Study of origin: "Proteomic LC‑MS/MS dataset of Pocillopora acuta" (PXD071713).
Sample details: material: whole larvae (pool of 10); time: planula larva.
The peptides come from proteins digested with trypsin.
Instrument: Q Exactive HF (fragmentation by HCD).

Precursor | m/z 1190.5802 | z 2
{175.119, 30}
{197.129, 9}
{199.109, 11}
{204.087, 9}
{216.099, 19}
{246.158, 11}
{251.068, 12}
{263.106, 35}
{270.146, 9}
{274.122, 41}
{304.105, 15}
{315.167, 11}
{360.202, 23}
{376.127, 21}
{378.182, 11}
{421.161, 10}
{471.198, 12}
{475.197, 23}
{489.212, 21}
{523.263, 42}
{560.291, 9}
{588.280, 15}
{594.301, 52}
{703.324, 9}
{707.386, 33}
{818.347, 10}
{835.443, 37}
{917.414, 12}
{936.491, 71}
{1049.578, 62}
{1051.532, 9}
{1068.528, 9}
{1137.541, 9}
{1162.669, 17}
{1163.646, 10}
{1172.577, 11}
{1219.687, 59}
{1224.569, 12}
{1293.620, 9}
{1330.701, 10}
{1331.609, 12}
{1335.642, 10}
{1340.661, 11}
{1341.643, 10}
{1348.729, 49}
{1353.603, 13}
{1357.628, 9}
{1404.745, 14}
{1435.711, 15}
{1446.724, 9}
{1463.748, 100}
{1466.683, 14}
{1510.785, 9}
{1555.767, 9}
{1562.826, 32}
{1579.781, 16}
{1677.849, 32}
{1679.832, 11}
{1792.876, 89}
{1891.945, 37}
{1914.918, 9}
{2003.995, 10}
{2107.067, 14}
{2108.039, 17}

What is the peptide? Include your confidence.
IC[Carbamidomethyl]SQVDDVDEGLLTQLAYNAR (99%)

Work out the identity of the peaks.
  175.119 y1
  246.158 y2
  360.202 y3
  523.263 y4
  594.301 y5
  707.386 y6
  835.443 y7
  936.491 y8
  1049.578 y9
  1162.669 y10
  1219.687 y11
  1348.729 y12
  1463.748 y13
  1562.826 y14
  1677.849 y15
  1792.876 y16
  1891.945 y17
  2107.067 y19
  274.122 b2
  489.212 b4
  588.280 b5
  818.347 b7
  917.414 b8
  1330.701 y12-H2O
  1446.724 y13-NH3
  471.198 b4-H2O
  560.291 a5
  216.099 SQ internal
  315.167 SQV internal
  376.127 C[Carbamidomethyl]SQ internal
  475.197 C[Carbamidomethyl]SQV internal

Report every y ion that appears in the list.
y1, y2, y3, y4, y5, y6, y7, y8, y9, y10, y11, y12, y13, y14, y15, y16, y17 and y19.

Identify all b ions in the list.
b2, b4, b5, b7 and b8.

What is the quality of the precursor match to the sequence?
The calculated m/z comes out at 1190.5761, for an error of +3.4 ppm.